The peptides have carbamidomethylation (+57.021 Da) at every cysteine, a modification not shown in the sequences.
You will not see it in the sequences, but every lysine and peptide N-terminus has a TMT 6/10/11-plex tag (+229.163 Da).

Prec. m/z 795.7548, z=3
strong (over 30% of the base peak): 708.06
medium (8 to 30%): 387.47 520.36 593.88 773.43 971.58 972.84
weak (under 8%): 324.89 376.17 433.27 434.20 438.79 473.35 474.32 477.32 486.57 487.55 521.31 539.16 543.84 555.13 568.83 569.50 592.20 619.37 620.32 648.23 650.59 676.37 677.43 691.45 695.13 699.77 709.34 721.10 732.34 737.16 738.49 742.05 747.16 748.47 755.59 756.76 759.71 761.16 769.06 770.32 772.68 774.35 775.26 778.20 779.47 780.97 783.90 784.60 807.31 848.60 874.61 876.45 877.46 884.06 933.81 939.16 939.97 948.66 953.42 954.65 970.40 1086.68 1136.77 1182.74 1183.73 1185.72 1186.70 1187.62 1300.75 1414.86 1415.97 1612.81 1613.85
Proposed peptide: RFDVEPYYDPTPGVSGK
Match probability: 99%
Not ruled out: -
Chemical formula: C104[13C]8H167N23[15N]2O32
Intensity explained: 54%
Cleavages seen: 9 of 16
Source protein: Narbonolide/10-deoxymethynolide synthase PikA1 (PAPYR_8948, A0ABQ8U9J5)
Position in protein: 13688-13704
Organism: Paratrimastix pyriformis
Precursor neutral mass: 2384.243 Da
Matched peaks: [(324.89, "b3^2"), (387.47, "y6^2"), (433.27, "y2"), (434.20, "y2 13C"), (438.79, "b5^2"), (520.36, "y3"), (521.31, "y3 13C"), (619.37, "y4"), (648.23, "b3"), (650.59, "b8^2"), (676.37, "y5"), (677.43, "y5 13C"), (708.06, "b9^2"), (773.43, "y6"), (774.35, "y6 13C"), (876.45, "b5"), (877.46, "b5 13C"), (884.06, "b13^2"), (971.58, "y8"), (1612.81, "b11")]

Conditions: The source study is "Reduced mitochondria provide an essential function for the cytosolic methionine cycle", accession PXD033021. Organism of origin: Paratrimastix pyriformis. The sample: material: cells; tmt channels: differential centrifugation subcellular fractions (LOPIT). Digestion of the proteins employed trypsin. These are CID spectra acquired on Orbitrap Fusion. Fragments were measured at unit resolution, so match them within 0.5 m/z.